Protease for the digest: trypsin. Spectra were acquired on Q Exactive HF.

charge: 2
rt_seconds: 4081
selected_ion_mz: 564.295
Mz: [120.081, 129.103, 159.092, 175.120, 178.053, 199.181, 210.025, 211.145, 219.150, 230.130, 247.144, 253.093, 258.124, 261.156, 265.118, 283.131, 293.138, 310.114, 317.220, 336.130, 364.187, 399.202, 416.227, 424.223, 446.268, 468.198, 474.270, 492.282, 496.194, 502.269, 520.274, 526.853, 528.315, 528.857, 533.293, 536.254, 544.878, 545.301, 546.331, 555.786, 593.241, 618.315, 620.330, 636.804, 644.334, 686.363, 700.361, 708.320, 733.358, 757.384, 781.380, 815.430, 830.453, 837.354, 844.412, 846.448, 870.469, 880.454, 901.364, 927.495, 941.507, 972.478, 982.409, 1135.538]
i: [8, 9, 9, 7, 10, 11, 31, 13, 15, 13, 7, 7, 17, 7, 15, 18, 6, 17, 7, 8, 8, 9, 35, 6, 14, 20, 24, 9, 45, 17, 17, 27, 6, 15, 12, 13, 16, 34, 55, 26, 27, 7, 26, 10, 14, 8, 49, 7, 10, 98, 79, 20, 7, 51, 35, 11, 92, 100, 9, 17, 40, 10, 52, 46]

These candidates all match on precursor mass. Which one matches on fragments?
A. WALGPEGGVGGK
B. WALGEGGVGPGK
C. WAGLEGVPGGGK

Choose A, WALGPEGGVGGK. In terms of matched b and y ions, the counts are 7 for A, 5 for B and 5 for C.

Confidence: confident
Assigned peaks:
129.103 y1-H2O
159.092 immonium W
230.130 a2
258.124 b2
261.156 y3
474.270 y6
555.786 precursor-NH3++
700.361 y8
757.384 y9
870.469 y10
941.507 y11
Apparently also in the isolation window: DHGWPISDC(cam)SSEGLK, 3+, precursor 563.25. Ions: b2 253.093, b3 310.114, y3 317.220, b4 496.194, y5 533.293, y9 982.409